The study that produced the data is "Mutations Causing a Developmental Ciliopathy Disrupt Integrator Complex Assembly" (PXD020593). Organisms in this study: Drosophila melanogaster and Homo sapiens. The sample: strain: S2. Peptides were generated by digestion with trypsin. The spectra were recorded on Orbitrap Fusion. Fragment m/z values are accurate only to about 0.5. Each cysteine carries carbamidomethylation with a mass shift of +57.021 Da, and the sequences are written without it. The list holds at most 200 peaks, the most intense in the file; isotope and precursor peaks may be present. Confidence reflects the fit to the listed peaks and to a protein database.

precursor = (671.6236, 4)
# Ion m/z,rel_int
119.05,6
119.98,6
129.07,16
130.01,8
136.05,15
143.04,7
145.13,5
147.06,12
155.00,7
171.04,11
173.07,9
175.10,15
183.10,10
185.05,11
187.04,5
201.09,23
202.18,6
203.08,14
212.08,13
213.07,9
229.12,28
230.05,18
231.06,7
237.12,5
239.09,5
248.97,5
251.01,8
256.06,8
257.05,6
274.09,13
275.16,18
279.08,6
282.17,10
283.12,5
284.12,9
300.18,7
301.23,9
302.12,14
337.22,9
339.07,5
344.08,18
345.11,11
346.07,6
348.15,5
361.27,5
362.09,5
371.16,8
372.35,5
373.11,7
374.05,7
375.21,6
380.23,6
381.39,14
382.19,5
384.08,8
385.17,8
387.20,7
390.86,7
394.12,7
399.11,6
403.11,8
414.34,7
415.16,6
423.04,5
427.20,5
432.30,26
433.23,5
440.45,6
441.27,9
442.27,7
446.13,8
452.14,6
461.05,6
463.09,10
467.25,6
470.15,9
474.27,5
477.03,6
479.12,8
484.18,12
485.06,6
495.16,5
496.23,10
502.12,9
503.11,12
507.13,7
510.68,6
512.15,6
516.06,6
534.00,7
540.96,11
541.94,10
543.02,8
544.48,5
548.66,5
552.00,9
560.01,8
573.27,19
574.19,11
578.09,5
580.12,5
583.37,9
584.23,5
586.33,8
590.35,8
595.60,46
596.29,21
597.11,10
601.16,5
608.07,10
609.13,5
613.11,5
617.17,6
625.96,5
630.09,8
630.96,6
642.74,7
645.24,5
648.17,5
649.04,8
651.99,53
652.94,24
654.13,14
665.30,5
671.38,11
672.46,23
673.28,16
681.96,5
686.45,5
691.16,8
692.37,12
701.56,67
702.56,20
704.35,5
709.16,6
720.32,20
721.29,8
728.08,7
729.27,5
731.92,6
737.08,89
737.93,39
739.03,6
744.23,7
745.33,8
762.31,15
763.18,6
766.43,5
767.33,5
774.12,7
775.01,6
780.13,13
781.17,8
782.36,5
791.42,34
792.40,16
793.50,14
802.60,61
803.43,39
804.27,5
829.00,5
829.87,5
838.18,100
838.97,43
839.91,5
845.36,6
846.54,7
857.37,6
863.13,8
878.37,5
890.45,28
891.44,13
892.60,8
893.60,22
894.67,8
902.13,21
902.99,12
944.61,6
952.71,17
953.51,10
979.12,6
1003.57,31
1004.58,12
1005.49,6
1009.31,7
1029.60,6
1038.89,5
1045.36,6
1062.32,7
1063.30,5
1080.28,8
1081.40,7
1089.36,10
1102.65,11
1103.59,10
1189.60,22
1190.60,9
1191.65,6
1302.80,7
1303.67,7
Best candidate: LDDYTTATQAMAVLSVLVAFGLKKK, 99%
Molecular formula: C122H203N29O36S | Calculated monoisotopic mass: 2682.4666 Da | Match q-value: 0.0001 | Protein match: Integrator complex subunit 7 (defl, Q9VT41) | Observed mass: 2682.465 Da
Peak annotations: 147.06 [y1], 275.16 [y2], 403.11 [y3], 573.27 [y5], 720.32 [y6], 791.42 [y7], 890.45 [y8], 1003.57 [y9], 1102.65 [y10], 552.00 [y10^2+], 1189.60 [y11], 1302.80 [y12], 651.99 [y12^2+], 701.56 [y13^2+], 737.08 [y14^2+], 802.60 [y15^2+], 838.18 [y16^2+], 902.13 [y17^2+], 952.71 [y18^2+], 1089.36 [y21^2+], 229.12 [b2], 344.08 [b3], 507.13 [b4], 608.07 [b5], 709.16 [b6], 1009.31 [b9], 201.09 [a2], 479.12 [a4], 595.60 [y11^2+ or y17-H2O^3+], 136.05 [imm. Y], 721.29 [y6 13C], 792.40 [y7 13C], 891.44 [y8 13C], 1004.58 [y9 13C], 1103.59 [y10 13C], 1190.60 [y11 13C], 1303.67 [y12 13C]